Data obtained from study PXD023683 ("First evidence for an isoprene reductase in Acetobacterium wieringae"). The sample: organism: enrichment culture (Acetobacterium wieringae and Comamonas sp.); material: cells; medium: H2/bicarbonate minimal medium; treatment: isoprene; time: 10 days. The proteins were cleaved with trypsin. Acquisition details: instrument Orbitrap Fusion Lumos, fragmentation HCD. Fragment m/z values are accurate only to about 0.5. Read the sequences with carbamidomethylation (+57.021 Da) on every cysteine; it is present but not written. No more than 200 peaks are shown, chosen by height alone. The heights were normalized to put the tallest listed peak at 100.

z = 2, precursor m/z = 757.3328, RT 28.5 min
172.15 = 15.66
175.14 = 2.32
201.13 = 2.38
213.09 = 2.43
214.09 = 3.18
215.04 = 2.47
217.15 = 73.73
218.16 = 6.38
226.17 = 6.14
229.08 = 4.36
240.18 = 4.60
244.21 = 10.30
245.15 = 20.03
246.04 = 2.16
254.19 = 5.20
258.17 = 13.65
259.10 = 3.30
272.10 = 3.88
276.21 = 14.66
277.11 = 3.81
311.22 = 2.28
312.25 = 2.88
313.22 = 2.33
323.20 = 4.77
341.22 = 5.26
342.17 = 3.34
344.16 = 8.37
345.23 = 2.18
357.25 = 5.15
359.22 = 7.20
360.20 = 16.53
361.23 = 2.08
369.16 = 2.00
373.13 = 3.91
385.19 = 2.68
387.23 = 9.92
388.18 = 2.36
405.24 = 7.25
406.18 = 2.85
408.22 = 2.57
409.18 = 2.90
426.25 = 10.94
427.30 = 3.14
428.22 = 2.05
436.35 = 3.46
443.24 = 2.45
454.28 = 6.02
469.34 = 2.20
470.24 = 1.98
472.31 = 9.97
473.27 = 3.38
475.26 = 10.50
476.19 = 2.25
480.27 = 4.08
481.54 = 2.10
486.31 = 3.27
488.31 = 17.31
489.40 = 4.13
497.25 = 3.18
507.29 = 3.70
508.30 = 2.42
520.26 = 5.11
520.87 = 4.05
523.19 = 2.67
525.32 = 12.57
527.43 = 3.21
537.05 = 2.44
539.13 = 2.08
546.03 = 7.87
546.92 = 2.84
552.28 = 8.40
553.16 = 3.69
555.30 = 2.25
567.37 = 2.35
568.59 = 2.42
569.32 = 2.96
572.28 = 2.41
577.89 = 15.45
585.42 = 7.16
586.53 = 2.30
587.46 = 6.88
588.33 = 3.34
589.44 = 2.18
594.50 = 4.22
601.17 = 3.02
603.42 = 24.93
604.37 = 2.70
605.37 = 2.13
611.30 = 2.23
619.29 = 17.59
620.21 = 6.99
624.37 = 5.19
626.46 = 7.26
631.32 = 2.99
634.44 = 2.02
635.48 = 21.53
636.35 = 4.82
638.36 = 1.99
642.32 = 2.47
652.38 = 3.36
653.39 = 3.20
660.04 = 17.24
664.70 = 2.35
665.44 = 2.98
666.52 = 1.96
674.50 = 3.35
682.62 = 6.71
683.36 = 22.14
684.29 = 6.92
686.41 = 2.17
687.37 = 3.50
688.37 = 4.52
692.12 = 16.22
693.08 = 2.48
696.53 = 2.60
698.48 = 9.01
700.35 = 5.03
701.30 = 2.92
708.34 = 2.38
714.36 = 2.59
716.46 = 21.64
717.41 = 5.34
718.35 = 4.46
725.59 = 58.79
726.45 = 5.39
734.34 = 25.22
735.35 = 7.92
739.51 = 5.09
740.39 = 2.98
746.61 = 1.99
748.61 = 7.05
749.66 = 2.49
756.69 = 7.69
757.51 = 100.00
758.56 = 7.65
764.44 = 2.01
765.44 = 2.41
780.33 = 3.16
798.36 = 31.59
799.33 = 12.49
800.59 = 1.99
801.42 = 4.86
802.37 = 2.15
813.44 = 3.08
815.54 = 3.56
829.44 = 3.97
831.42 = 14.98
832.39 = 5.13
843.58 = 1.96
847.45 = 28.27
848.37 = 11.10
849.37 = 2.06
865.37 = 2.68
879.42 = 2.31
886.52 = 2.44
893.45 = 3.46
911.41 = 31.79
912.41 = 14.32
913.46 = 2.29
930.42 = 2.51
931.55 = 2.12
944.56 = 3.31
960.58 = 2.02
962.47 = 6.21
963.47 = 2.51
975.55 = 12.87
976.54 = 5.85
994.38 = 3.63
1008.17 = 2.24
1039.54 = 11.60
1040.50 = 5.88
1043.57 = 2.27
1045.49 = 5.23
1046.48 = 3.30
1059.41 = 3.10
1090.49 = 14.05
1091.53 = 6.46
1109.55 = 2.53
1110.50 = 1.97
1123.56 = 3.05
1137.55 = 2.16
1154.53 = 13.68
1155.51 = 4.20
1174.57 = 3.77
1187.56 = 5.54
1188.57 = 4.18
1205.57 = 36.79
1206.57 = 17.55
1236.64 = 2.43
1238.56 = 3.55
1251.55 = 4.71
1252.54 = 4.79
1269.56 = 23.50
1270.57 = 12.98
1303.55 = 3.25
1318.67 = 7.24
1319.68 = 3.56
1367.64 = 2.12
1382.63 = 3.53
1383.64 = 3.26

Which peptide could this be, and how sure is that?
MLDDKLDMM[Oxidation]EEK [0.95]; MLDDKLDM[Oxidation]MEEK [0.05]

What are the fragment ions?
y2 276.21, y3 405.24, y4 552.28, y5 683.36, y6 798.36, y7 911.41, y8 1039.54, y9 1154.53, y9++ 577.89, y10 1269.56, y10++ 635.48, y11 1382.63, y11++ 692.12, b2 245.15, b3 360.20, b4 475.26, b5 603.42, b6 716.46, b7 831.42, b8 962.47, b9 1109.55, b10 1238.56, b11 1367.64, y2-H2O 258.17, y3-H2O 387.23, y6-H2O 780.33, y7-H2O 893.45, y9-NH3 1137.55, y10-H2O 1251.55, y10-NH3 1252.54, b6-H2O 698.48, b7-H2O 813.44, a2 217.15, p-H2O++ 748.61, b3 M+1 361.23, b4 M+1 476.19, y4 M+1 553.16, b5 M+1 604.37, y5 M+1 684.29, b6 M+1 717.41, y6 M+1 799.33, b7 M+1 832.39, y7 M+1 912.41, b8 M+1 963.47, y8 M+1 1040.50, b9 M+1 1110.50, y9 M+1 1155.51, y10 M+1 1270.57, y11 M+1 1383.64

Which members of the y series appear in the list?
y2, y3, y4, y5, y6, y7, y8, y9, y10 and y11.

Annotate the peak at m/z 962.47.
m/z 962.47 = b8; the first 8 residues (MLDDKLDM), charge 1+.

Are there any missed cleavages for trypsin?
The number of missed sites is 1: after K5.